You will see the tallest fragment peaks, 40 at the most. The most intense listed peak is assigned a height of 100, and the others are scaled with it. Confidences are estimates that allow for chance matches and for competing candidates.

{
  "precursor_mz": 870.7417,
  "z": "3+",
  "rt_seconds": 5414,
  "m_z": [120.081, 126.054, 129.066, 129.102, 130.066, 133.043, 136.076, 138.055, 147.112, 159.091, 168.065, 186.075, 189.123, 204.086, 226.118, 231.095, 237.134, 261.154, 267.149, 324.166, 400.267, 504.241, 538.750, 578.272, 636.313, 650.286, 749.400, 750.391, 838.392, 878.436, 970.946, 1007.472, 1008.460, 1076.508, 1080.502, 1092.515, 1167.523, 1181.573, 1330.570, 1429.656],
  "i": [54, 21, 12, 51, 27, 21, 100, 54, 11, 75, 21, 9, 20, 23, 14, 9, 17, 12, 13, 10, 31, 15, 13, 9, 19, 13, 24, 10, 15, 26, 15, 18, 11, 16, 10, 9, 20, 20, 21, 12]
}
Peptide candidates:
* VHSPSGALEEC[+57.0215]YVTEIDQDKYAV: 99%
Molecular formula: C113H172N28O41S; Calculated monoisotopic mass: 2609.1955 Da; Precursor error: +3.0 ppm; Intensity explained: 45%; Cleavages seen: 13 of 22; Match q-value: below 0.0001; From protein: Filamin-A (FLNA, P21333); Precursor neutral mass: 2609.203 Da; Order taken from the database: V1-H2, P4-A7, E15-I16, D17-Q18, D19-Y21, A22-V23
Interpreted peaks: 189.123 = y2, 838.392 = y7, 1080.502 = y9, 1181.573 = y10, 237.134 = b2, 324.166 = b3, 636.313 = b7, 749.400 = b8, 878.436 = b9, 1007.472 = b10, 504.241 = b10++, 1167.523 = b11, 1330.570 = b12, 1429.656 = b13, 1008.460 = b18++, 578.272 = y5-NH3, 129.066 = internal GA, 231.095 = internal TE, 133.043 = C(cam) immonium, 136.076 = Y immonium

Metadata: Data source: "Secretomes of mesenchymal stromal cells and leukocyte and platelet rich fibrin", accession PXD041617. Taxonomy: Homo sapiens. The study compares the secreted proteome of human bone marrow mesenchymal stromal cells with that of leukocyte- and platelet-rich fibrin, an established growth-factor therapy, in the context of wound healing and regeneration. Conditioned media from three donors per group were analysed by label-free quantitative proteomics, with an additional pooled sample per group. Conditions of this sample: material: L-PRF conditioned medium; extract: conditioned medium, 3 kDa ultrafiltration. Protein digestion was performed with trypsin. Tandem mass spectra were obtained on LTQ Orbitrap Elite by means of HCD fragmentation.